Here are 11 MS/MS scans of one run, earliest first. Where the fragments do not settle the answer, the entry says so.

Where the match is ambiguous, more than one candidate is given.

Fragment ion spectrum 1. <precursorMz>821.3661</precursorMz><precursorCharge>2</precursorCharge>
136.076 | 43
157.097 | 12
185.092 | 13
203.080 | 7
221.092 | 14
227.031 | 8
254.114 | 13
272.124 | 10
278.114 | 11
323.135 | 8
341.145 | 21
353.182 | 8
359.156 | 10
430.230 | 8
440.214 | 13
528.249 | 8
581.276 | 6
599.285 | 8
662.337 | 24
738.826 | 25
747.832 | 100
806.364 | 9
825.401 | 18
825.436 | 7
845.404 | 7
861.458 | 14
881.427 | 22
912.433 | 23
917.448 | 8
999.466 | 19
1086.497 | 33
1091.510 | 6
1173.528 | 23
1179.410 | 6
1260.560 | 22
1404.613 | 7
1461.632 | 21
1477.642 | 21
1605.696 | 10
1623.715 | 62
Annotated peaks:
221.092	b2 +YG
278.114	b3 +G
738.826	b15++
662.337	y6-NH3
825.401	y7-NH3
912.433	y8-NH3
999.466	y9-NH3
1086.497	y10-NH3
1173.528	y11-NH3
1260.560	y12-NH3
1404.613	y14-NH3
1461.632	y15-NH3
203.080	b2-H2O
136.076	immonium Y
Proposed peptides: {"YGGSSSSSSYGSGRRF": 0.60}
Observed mass: 1640.718 Da

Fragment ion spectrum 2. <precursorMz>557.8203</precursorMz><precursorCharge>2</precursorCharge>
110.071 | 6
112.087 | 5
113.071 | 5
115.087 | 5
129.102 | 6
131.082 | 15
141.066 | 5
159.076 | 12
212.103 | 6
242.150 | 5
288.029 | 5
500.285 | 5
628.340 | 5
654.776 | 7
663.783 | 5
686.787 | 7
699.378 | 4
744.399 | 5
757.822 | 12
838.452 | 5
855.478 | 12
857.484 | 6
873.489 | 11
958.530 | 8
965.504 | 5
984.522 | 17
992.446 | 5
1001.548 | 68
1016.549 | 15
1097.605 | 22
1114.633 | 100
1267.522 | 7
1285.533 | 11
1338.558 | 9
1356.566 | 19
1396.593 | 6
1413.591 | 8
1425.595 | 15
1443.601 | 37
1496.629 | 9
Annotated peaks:
744.399	y6
857.484	y7 +L
958.530	y8 +T
500.285	b4
628.340	b5 +Q
699.378	b6 +A
855.478	b7 +R
242.150	y2-H2O
838.452	b7-NH3
1114.633	parent
112.087	immonium R-NH3
Proposed peptides: {"RTLEQARQL": 0.90}
Mass error: +0.5 ppm | Explained intensity: 31% | Species: Homo sapiens | Observed mass: 1113.626 Da

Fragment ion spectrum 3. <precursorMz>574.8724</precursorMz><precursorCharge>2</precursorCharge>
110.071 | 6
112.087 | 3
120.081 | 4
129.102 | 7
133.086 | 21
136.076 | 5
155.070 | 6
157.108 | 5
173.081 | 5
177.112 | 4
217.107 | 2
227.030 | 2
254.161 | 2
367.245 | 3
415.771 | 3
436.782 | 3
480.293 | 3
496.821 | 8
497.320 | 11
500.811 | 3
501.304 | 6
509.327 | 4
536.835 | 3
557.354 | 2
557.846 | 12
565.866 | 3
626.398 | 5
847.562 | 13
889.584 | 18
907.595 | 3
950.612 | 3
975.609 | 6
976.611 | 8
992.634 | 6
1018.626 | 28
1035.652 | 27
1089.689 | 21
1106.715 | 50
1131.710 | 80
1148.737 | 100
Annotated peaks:
626.398	y5
992.634	y8 +PLR
496.821	y8++
254.161	b2 +RP
367.245	b3 +L
889.584	b7
509.327	b8++ +Q
975.609	y8-NH3
436.782	b7-NH3++
500.811	b8-NH3++
565.866	parent-H2O++
1148.737	parent
112.087	immonium R-NH3
Proposed peptides: {"RPLRPLRQL": 0.90}
Mass error: +0.0 ppm | Explained intensity: 32% | Species: Homo sapiens | Observed mass: 1147.730 Da

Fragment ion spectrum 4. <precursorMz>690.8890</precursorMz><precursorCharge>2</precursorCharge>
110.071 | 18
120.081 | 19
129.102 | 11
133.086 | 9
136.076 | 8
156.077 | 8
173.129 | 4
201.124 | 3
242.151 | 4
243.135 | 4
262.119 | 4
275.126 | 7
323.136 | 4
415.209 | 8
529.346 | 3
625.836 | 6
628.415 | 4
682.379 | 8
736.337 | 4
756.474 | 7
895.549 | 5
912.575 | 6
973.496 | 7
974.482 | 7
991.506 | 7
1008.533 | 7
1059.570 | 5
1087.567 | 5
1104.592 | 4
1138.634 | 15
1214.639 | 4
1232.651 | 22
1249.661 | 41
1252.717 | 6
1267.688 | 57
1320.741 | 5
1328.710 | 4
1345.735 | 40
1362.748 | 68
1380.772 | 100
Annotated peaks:
529.346	y4
628.415	y5 +V
756.474	y6 +Q
912.575	y7 +R
1252.717	y10 +PNE
1008.533	b8
242.151	y2-H2O
243.135	y2-NH3
895.549	y7-NH3
1138.634	y9-NH3
323.136	b3-NH3
736.337	b6-NH3
991.506	b8-NH3
1104.592	b9-NH3
1232.651	b10-NH3
682.379	parent-NH3++
1380.772	parent
Proposed peptides: {"QPNERQVRIQL": 0.99}
Mass error: +0.1 ppm | Explained intensity: 38% | Observed mass: 1379.763 Da

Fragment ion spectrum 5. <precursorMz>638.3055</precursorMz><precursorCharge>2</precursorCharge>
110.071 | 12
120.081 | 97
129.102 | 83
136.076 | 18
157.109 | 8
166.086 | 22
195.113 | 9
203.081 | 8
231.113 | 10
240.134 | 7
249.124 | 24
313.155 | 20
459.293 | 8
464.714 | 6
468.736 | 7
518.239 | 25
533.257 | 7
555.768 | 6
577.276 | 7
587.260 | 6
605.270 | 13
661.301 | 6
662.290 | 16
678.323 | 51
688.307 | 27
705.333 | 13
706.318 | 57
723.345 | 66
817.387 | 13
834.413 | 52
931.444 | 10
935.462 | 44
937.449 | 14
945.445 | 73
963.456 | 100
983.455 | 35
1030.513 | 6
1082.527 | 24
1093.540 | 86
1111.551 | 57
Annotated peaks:
166.086	y1 +F
313.155	y2 +F
518.239	b4
605.270	b5 +S
706.318	b6 +T
834.413	b7 +K
963.456	b8 +E
555.768	b9++ +F
587.260	b5-H2O
688.307	b6-H2O
817.387	b7-NH3
945.445	b8-H2O
577.276	a5
678.323	a6
935.462	a8
120.081	immonium F
Proposed peptides: {"RTMESTKEFF": 0.99}
Mass error: -0.1 ppm | Explained intensity: 53% | Species: Homo sapiens | Observed mass: 1274.596 Da

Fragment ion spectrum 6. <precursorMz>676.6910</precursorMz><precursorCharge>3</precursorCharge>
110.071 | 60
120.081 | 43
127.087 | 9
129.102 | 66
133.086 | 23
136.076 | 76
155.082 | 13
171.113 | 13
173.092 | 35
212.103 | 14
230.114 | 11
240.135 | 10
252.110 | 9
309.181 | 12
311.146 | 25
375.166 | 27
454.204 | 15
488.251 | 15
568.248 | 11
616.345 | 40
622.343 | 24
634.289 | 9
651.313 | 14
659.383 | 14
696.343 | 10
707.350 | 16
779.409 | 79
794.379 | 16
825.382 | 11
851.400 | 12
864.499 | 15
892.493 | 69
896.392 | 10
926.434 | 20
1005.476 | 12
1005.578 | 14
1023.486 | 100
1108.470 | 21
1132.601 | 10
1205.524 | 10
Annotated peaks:
173.092	y2 +PG
230.114	y3 +G
454.204	y5 +HS
568.248	y6 +N
696.343	y7 +K
825.382	y8 +E
926.434	y9 +T
1023.486	y10 +P
616.345	b5
779.409	b6 +Y
892.493	b7 +L
1005.578	b8 +L
155.082	y2-H2O
212.103	y3-H2O
1005.476	y10-H2O
864.499	a7
252.110	int(NH)
375.166	int(PNY)
488.251	int(PNYL)
651.313	int(PNYLY)
707.350	int(PTEKNH)
110.071	immonium H
136.076	immonium Y
Proposed peptides: {"KPNYLYLLPTEKNHSGPG": 0.99}
Mass error: +1.7 ppm | Explained intensity: 68% | Species: Homo sapiens | Observed mass: 2027.051 Da

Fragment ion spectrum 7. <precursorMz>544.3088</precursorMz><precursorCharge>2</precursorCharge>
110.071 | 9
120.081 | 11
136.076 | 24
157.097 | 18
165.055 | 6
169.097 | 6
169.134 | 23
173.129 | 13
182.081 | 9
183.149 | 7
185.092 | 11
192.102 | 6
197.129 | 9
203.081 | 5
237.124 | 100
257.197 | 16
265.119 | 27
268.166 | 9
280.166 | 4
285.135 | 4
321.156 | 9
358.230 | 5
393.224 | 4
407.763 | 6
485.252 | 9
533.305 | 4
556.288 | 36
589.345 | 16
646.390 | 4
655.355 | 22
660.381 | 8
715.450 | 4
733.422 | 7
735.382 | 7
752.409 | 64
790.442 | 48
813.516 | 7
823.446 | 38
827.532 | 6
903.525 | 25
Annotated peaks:
533.305	y5
646.390	y6 +L
733.422	y7 +S
790.442	y8 +G
903.525	y9 +L
185.092	b2 +SP
280.166	b3-H2O
157.097	a2
Proposed peptides: {"SPLGSLARSSL": 0.99}
Mass error: -0.3 ppm | Explained intensity: 19% | Species: Homo sapiens | Observed mass: 1086.603 Da
Probable second peptide in the scan: TYAPVAFRY (2+, m/z 544.28): y1 182.081, b2 265.119, y3 485.252, y4 556.288, y5 655.355, y6 752.409, y7 823.446

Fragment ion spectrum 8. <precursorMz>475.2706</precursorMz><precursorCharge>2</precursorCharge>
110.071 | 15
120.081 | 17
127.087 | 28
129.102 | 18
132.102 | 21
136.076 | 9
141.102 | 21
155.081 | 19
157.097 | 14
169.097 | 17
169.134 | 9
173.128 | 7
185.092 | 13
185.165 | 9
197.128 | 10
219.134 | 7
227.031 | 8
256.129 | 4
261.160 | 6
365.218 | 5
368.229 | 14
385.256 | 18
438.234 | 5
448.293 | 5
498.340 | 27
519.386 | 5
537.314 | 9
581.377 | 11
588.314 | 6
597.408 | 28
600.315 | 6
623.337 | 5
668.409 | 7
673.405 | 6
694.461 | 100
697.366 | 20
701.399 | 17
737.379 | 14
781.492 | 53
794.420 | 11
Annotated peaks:
132.102	y1 +L
219.134	y2 +S
185.092	b2 +SP
438.234	b5 +PGV
157.097	a2
Proposed peptides: {"SPPGVPPVSL": 0.90}
Mass error: -1.5 ppm | Explained intensity: 10% | Species: Homo sapiens | Observed mass: 948.527 Da
Probable second peptide in the scan: APSPVIPRL (2+, m/z 475.29): b2 169.097, b3 256.129, y3 385.256, y4 498.340, y5 597.408, y6 694.461, y7 781.492

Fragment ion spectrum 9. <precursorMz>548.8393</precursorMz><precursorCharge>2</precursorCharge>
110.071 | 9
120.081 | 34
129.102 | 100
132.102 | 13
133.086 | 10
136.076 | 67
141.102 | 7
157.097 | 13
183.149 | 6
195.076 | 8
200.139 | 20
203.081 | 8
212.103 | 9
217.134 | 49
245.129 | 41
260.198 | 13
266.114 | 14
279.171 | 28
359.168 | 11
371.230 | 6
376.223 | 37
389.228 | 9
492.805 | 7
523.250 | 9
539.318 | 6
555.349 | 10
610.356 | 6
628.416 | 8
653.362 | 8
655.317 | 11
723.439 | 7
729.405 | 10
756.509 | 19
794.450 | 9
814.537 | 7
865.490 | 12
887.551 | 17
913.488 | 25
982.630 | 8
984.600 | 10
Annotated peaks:
132.102	y1 +L
260.198	y2 +K
814.537	y7
982.630	y9 +PA
212.103	b2 +NP
653.362	b6
195.076	b2-NH3
266.114	b3-NH3
523.250	b5-NH3
Proposed peptides: {"NPAKELIAKL": 0.90}
Mass error: -1.0 ppm | Explained intensity: 13% | Species: Homo sapiens | Observed mass: 1095.664 Da

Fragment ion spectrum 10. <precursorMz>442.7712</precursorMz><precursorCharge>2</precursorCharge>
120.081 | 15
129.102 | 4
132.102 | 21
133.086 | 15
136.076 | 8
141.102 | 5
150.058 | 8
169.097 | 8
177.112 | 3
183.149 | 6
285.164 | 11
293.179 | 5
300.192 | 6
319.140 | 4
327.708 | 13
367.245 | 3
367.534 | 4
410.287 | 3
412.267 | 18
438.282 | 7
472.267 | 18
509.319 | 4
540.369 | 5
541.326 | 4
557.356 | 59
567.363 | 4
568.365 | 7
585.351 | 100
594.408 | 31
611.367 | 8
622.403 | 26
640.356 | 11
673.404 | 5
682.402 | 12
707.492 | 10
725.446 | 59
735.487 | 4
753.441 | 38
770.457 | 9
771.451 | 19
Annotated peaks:
132.102	y1 +L
300.192	y3 +PA
771.451	y7
367.245	b3 +LPR
438.282	b4 +A
585.351	b5 +F
293.179	b5++
682.402	b6 +P
753.441	b7 +A
183.149	a2
410.287	a4
557.356	a5
725.446	a7
472.267	int(PRAF)
640.356	int(PRAFPA)
120.081	immonium F
Proposed peptides: {"LPRAFPAL": 0.99}
Mass error: -0.1 ppm | Explained intensity: 64% | Species: Homo sapiens | Observed mass: 883.528 Da

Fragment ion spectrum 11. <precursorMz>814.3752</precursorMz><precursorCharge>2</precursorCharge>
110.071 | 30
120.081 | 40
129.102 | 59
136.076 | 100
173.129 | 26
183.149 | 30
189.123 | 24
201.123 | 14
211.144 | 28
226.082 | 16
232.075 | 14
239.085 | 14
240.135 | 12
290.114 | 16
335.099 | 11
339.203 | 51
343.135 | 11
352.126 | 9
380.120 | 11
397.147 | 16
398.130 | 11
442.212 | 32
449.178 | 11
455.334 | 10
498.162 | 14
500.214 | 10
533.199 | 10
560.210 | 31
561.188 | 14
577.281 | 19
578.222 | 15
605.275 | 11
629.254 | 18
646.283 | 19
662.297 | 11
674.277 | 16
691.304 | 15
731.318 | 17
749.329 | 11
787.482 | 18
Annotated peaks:
189.123	y2 +IG
578.222	b5
691.304	b6 +L
226.082	b2-H2O
397.147	b4-H2O
398.130	b4-NH3
560.210	b5-H2O
561.188	b5-NH3
674.277	b6-NH3
339.203	int(PLQ)
442.212	int(PLQC)
449.178	int(NGNY)
605.275	int(PLQCY)
662.297	int(PLQCYG)
136.076	immonium Y
Proposed peptides: {"ENGNYLPLQCYGSIG": 0.60}
Observed mass: 1626.736 Da

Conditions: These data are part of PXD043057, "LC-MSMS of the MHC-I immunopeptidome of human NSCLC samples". Source organism: Homo sapiens. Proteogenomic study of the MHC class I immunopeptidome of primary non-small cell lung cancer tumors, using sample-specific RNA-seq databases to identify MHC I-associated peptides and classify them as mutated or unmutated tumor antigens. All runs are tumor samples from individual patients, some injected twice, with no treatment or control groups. Sample conditions: material: lung tumor tissue; clinical group: non-small cell lung carcinoma; extract: MHC class I immunoprecipitation (W6/32), eluted peptides. The peptides were measured without protease digestion. Spectra were acquired on orbitrap.